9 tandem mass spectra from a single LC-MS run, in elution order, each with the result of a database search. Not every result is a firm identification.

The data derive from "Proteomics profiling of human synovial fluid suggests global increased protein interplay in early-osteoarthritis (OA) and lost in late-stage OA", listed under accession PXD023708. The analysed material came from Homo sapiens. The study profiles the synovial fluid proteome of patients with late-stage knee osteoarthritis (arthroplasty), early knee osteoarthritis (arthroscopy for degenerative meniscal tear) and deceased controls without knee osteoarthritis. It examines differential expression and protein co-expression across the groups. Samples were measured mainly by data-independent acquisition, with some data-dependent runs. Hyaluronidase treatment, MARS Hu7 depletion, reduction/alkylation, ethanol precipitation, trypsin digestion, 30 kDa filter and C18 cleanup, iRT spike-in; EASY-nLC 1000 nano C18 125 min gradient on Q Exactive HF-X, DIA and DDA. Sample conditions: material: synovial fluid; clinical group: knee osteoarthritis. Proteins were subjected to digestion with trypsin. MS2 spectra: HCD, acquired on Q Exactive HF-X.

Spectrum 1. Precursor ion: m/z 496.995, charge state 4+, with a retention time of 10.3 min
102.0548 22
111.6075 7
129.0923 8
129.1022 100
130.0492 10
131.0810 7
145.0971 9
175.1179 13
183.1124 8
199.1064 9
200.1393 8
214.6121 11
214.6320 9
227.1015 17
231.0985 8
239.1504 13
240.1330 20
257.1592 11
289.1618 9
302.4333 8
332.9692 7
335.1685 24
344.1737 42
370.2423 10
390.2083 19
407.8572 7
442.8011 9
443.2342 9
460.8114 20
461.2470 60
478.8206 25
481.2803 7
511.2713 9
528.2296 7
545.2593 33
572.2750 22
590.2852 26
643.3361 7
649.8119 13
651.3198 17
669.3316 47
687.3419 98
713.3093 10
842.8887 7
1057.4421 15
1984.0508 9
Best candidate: KATEDE(-18.01)GSEQKIPEATNR (prob. 45%) / KATEDEGS(-18.01)EQKIPEATNR (prob. 25%) / KATEDEGSE(-18.01)QKIPEATNR (prob. 15%)
Peaks accounted for for the leading candidate:
ion	m/z
y6	687.3419
y4	461.2470
y6-H2O	669.3316
y6++	344.1737
b5	545.2593
y5	590.2852
y6-H2O++	335.1685
imm E	102.0548
y5-H2O	572.2750
y3	390.2083
internal PE	227.1015
b10	1057.4421
y1	175.1179
b12++	649.8119
internal QK	257.1592
b7	713.3093
internal QKI	370.2423
internal PE-CO	199.1064
y4-H2O	443.2342
y2	289.1618
internal TE	231.0985
b2	200.1393
b2-NH3	183.1124
y15++	842.8887
b5-NH3	528.2296

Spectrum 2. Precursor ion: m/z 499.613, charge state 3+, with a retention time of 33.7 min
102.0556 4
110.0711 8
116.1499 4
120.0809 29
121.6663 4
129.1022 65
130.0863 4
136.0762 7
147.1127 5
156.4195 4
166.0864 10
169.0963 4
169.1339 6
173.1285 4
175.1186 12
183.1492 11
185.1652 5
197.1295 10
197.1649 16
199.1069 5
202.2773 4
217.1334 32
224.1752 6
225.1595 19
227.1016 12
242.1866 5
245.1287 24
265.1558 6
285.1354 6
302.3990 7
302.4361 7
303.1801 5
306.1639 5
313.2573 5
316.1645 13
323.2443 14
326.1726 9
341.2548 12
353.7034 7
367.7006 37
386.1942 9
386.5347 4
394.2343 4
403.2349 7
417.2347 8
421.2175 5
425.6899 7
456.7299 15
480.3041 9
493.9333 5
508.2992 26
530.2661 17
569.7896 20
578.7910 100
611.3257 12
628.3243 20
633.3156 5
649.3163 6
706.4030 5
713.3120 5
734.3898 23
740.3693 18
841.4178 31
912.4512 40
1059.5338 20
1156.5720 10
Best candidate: KLVPFATELH(+57.02)ER (prob. 65%) / KLVPFATELHE(+57.02)R (prob. 10%)
Peaks accounted for for the leading candidate:
ion	m/z
y9++	578.7910
y7	912.4512
internal PF-CO	217.1334
y6	841.4178
imm F	120.0809
internal PF	245.1287
y10++	628.3243
y9-H2O++	569.7896
y8	1059.5338
b2-NH3	225.1595
y5	740.3693
y8++	530.2661
y7++	456.7299
b3-H2O	323.2443
internal PFA	316.1645
y4	611.3257
b3	341.2548
y1	175.1186
y9	1156.5720
internal VP	197.1295
y9+++	386.1942
imm H	110.0711
b2-H2O	224.1752
internal VP-CO	169.1339
y6++	421.2175
y4++	306.1639
b2	242.1866
a3	313.2573
precursor-NH3+++	493.9333
imm E	102.0556

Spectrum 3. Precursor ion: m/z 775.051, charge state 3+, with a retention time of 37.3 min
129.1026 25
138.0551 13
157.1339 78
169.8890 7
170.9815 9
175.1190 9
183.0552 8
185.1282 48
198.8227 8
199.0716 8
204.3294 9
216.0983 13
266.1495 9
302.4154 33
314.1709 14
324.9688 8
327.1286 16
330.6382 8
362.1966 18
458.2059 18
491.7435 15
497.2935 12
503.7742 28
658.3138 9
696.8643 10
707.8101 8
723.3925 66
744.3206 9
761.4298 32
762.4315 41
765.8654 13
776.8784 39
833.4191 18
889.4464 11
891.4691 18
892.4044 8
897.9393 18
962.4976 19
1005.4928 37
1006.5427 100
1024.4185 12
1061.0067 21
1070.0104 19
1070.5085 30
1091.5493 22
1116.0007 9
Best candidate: ALESQELC(+57.02)GTEVPSVPEHGRK (prob. 90%)
Peaks accounted for:
ion	m/z
y9	1006.5427
a2	157.1339
y6	723.3925
b2	185.1282
y14++	776.8784
y18++	1005.4928
y19++ isotope	1070.5085
y9++	503.7742
y1-H2O	129.1026
y19-H2O++	1061.0067
y19++	1070.0104
y6++	362.1966
y15++	833.4191
y16++	897.9393
b3	314.1709
internal SQ	216.0983
y4	497.2935
y13++	696.8643

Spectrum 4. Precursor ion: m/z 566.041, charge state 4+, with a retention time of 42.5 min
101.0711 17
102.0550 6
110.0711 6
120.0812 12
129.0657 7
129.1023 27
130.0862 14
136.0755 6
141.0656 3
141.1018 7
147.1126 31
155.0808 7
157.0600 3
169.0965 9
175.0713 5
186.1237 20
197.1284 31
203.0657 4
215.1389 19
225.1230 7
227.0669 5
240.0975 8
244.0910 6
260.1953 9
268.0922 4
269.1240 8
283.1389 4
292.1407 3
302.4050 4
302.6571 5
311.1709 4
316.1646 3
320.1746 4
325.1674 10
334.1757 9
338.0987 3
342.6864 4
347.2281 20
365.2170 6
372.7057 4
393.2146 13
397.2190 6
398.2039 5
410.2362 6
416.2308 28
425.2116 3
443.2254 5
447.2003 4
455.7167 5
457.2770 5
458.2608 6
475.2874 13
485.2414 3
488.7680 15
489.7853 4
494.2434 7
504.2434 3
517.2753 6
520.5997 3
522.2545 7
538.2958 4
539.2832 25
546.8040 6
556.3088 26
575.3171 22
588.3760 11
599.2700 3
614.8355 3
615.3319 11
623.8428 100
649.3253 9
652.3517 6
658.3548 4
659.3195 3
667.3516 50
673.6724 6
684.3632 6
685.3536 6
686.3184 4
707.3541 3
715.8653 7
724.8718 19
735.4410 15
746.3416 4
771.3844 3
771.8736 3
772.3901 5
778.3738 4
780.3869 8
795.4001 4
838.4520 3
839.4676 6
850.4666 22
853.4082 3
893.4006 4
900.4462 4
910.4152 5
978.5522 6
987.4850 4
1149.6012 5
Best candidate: ELK(+57.02)EQQDSPGNKDFLQSLK (prob. 70%)
Peaks accounted for:
ion	m/z
y11++	623.8428
y12++	667.3516
y1	147.1126
y11+++	416.2308
y1-H2O	129.1023
internal LK(+57.02)EQ	556.3088
b4-H2O	539.2832
y10++	575.3171
y7	850.4666
y3	347.2281
y13++	724.8718
a2	215.1389
imm Q	101.0711
y6	735.4410
y1-NH3	130.0862
y4	475.2874
imm F	120.0812
y5	588.3760
y11-NH3++	615.3319
b5-H2O++	334.1757
y2	260.1953
internal PGN	269.1240
y14-NH3++	780.3869
y13-H2O++	715.8653
internal PG	155.0808
b2-H2O	225.1230
b3-H2O	410.2362
y9++	546.8040
y8	978.5522
internal QD	244.0910
internal PGNK	397.2190
b5	685.3536
a1	102.0550
y4-NH3	458.2608
y17+++	673.6724
internal K(+57.02)EQ	443.2254
b7-H2O	910.4152
internal DS-CO	175.0713
b7-H2O++	455.7167
y4-H2O	457.2770
b6-H2O++	398.2039
y8++	489.7853
b6-H2O	795.4001
internal DS	203.0657
y9-NH3++	538.2958
y12-H2O++	658.3548
y11-H2O++	614.8355
internal DFLQ	504.2434
internal K(+57.02)EQ-H2O	425.2116

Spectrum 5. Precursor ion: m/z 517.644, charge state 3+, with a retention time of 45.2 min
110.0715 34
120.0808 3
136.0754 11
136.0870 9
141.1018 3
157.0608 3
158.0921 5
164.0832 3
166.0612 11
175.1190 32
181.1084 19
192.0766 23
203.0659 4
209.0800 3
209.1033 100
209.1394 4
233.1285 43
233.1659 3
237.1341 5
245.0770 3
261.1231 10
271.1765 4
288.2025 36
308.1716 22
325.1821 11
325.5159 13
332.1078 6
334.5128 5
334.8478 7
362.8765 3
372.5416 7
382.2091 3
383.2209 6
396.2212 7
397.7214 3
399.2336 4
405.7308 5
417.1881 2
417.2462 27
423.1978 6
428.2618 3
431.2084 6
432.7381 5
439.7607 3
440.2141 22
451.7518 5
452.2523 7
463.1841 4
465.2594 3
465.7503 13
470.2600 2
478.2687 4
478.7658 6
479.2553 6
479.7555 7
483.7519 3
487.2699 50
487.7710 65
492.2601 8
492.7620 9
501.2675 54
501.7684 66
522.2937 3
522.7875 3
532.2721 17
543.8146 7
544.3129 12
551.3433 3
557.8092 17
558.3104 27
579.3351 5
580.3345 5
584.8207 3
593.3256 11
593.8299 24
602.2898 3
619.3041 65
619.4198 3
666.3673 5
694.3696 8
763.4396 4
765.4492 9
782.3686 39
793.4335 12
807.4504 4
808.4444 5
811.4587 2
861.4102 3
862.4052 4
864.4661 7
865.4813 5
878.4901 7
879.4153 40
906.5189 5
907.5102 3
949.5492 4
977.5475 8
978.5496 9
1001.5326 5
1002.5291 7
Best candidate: no reliable match

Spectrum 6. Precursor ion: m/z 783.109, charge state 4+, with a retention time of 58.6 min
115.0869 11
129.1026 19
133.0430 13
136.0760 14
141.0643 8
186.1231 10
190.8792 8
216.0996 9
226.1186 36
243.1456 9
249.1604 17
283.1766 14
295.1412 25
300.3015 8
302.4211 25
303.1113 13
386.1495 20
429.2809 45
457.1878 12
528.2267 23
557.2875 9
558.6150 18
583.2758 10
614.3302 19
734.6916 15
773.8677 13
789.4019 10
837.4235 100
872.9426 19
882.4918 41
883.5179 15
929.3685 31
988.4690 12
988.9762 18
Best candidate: LYDYC(+57.02)DVPQC(+57.02)AAPSFDC(+57.02)GKPQVEPK(+57.02)K (prob. 35%)
Peaks accounted for:
ion	m/z
y14++	837.4235
y3	429.2809
y7	882.4918
internal PQ	226.1186
b7	929.3685
internal PQC(+57.02)AA	528.2267
internal PQC(+57.02)	386.1495
y1-H2O	129.1026
y10++	614.3302
y15++	872.9426
y14+++	558.6150
y17++ isotope	988.9762
a2	249.1604
internal PK(+57.02)	283.1766
imm Y	136.0760
internal C(+57.02)AA	303.1113
imm C(cam)	133.0430
y17++	988.4690
internal PQC(+57.02)A	457.1878
internal GK	186.1231

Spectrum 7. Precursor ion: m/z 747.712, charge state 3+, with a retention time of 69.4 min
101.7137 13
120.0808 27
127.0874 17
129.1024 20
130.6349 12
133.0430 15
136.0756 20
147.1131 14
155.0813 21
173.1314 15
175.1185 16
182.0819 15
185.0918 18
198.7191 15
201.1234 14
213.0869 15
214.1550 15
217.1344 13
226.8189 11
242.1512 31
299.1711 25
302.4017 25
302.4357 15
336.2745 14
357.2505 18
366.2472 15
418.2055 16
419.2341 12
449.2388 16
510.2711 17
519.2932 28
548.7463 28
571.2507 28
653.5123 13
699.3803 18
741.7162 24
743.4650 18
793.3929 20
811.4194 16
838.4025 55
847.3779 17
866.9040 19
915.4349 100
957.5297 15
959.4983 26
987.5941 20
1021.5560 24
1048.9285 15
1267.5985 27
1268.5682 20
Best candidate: QLGLPGPPDVPDH(+57.02)AAYHPFR (prob. 20%) / QLGLPGPPDVPDHAAYH(+57.02)PFR (prob. 20%)
Peaks accounted for for the leading candidate:
ion	m/z
y16++	915.4349
y14++	838.4025
b2	242.1512
y10	1267.5985
imm F	120.0808
b3	299.1711
precursor-H2O+++	741.7162
imm Y	136.0756
y15++	866.9040
y1	175.1185
a2	214.1550
y3	419.2341

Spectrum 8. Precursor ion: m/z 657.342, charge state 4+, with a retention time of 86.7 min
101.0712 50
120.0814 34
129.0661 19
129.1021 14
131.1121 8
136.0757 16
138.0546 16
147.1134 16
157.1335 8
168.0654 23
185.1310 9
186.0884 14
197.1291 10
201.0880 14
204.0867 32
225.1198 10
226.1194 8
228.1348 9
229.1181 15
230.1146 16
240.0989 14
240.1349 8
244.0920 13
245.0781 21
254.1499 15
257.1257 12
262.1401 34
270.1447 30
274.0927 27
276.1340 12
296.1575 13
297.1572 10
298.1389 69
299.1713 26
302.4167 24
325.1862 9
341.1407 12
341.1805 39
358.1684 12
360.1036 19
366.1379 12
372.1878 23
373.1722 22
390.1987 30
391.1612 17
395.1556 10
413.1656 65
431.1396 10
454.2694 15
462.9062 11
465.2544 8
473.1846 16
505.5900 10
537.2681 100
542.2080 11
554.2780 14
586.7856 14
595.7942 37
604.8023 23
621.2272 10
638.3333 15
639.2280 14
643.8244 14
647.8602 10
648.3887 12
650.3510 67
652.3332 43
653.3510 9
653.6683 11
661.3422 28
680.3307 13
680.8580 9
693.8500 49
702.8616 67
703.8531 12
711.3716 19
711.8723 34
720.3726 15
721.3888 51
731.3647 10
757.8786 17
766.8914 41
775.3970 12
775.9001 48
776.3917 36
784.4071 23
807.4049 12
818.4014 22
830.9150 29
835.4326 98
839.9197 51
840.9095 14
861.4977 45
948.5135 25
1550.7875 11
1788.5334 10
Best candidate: EAVEHLQK(+57.02)SELTQQLNALFQDK (prob. 60%) / EAVEHLQKSE(+57.02)LTQQLNALFQDK (prob. 5%)
Peaks accounted for for the leading candidate:
ion	m/z
y4	537.2681
y7	835.4326
b12-H2O++	702.8616
y5	650.3510
y6	721.3888
b14++	839.9197
imm Q	101.0712
b13++	775.9001
b11-H2O++	652.3332
b13-H2O++	766.8914
b10-H2O++	595.7942
b12++	711.8723
imm F	120.0814
y2	262.1401
y3	390.1987
b14-H2O++	830.9150
b11++	661.3422
internal LNA	299.1713
y8	948.5135
y3-H2O	372.1878
b10++	604.8023
y3-NH3	373.1722
y7-NH3	818.4014
internal FQD	391.1612
y1	147.1134
internal TQ	230.1146
internal VE	229.1181
internal NA	186.0884
b2	201.0880
y1-H2O	129.1021
internal QD	244.0920
internal QQ	257.1257
b7	807.4049
internal FQ	276.1340
b13	1550.7875
y11++	653.3510
internal AL	185.1310
internal LN	228.1348
internal AL-CO	157.1335

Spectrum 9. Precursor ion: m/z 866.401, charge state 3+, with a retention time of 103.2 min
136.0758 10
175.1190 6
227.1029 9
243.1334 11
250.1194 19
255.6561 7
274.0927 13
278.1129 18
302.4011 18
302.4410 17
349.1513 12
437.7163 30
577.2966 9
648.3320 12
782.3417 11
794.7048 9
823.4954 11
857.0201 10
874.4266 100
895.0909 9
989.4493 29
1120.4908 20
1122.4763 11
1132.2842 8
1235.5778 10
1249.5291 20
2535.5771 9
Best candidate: NYAYGNVGPDALIEMDPEASDLSR (prob. 99%)
Peaks accounted for:
ion	m/z
y8	874.4266
y8++	437.7163
y9	989.4493
y11	1249.5291
y10	1120.4908
a2	250.1194
b2	278.1129
b3	349.1513
y6	648.3320
b7	782.3417
internal IE	243.1334
b11	1122.4763
b12	1235.5778
imm Y	136.0758
y5	577.2966
internal PE	227.1029
y1	175.1190